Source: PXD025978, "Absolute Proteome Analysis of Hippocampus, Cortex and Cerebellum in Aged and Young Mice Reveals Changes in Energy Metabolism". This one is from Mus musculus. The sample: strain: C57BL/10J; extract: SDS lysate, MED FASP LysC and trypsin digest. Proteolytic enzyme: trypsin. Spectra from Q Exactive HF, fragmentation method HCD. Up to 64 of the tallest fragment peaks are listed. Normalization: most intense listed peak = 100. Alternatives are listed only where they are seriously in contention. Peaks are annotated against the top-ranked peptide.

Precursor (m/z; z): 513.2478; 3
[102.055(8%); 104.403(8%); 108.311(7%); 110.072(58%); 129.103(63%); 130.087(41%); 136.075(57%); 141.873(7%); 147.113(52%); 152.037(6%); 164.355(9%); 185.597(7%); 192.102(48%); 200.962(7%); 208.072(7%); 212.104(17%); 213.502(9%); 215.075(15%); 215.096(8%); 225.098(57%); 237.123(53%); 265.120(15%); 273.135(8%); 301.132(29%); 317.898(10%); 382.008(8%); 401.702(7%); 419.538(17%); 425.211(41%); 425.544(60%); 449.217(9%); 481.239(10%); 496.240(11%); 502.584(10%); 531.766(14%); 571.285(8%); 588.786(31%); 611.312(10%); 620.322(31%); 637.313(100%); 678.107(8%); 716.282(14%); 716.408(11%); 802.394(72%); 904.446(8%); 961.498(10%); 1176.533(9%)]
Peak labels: 637.313 = y13 2+ | 129.103 = y1-H2O | 425.544 = y13 3+ isotope | 136.075 = immonium Y | 237.123 = a2 | 147.113 = y1 | 425.211 = y13 3+ | 130.087 = y1-NH3 | 588.786 = y12 2+ | 265.120 = b2 | 531.766 = y11 2+ | 481.239 = y10 2+ | 904.446 = y9
Match: YTPNTGPSADRSGSK (0.90)
Formula: C63H100N20O25; Monoisotopic mass: 1536.7168 Da; Precursor error: +3.1 ppm; Share of listed intensity explained: 49%; Bond coverage: 6 of 14; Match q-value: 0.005; Measured neutral mass: 1536.722 Da; Order not fixed by the main ion series: Y1-T2, P7-S14